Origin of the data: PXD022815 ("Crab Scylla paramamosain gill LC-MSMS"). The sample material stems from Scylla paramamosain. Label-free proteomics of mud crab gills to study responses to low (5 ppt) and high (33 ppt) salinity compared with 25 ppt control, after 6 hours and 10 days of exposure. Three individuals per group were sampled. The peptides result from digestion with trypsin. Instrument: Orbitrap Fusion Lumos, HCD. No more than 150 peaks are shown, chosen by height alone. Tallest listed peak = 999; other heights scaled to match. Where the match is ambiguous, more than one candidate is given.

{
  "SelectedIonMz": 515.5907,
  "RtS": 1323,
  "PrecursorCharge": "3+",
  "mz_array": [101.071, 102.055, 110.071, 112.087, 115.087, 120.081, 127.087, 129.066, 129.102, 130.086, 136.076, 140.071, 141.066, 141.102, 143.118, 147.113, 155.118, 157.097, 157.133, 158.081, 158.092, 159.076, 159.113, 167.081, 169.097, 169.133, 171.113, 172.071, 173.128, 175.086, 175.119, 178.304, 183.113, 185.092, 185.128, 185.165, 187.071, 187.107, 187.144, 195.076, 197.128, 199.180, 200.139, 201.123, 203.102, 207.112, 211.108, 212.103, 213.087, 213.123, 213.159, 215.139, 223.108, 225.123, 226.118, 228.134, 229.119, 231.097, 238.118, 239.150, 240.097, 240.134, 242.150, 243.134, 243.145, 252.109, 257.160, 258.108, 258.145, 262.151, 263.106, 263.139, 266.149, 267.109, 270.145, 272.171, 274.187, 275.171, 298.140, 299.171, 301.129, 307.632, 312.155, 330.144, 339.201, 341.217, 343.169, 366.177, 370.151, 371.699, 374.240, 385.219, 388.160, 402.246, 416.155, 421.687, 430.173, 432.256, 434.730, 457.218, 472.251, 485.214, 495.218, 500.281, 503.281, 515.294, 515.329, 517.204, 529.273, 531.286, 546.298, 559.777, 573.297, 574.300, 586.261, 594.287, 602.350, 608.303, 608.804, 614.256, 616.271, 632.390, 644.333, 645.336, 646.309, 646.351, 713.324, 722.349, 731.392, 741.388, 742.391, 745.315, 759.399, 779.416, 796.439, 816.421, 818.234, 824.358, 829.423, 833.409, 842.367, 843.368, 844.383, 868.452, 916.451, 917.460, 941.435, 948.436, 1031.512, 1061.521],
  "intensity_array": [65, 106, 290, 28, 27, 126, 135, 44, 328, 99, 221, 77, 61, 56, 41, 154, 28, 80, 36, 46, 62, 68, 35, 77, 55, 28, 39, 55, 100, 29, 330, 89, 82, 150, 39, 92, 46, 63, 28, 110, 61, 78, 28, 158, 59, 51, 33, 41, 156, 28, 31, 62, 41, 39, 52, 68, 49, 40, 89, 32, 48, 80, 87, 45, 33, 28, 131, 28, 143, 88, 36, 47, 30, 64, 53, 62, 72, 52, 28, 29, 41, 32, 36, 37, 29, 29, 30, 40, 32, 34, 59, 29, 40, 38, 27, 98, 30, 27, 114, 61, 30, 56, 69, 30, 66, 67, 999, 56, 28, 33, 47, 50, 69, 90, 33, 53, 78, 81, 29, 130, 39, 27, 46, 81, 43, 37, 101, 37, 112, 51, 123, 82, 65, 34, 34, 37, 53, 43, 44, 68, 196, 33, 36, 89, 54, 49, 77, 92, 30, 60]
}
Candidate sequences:
- ETVPSYHEVEVQK (99%)
Modified residues: none
Formula: C68H105N17O24
Mass error: -1.0 ppm
Intensity explained: 29%
Protein match: Platelet-derived growth factor (PDGF) family profile domain-containing protein (O3P69_008851, A0AAW0TPL3)
Position in protein: 175-187
Precursor neutral mass: 1543.750 Da
Order not shown by the fragments: E1-T2
Matched peaks: 101.071 Q immonium | 102.055 a(1) | 110.071 H immonium | 129.102 y(1)-H2O | 130.086 y(1)-NH3 | 136.076 Y immonium | 147.113 y(1) | 203.102 a(2) | 213.087 b(2)-H2O | 231.097 b(2) | 257.160 y(2)-H2O | 258.145 y(2)-NH3 | 275.171 y(2) | 312.155 b(3)-H2O | 366.177 HEV internal | 370.151 SYH-H2O internal | 374.240 y(3) | 388.160 SYH internal | 430.173 YHE internal | 434.730 y(7)(2+) | 485.214 PSYH internal | 495.218 HEVE internal | 503.281 y(4) | 517.204 SYHE internal | 559.777 y(9)(2+) | 586.261 b(10)(2+) | 602.350 y(5) | 608.303 y(10)(2+) | 608.804 y(10)(2+) 13C | 614.256 PSYHE internal | 713.324 PSYHEV internal | 731.392 y(6) | 868.452 y(7) | 1031.512 y(8)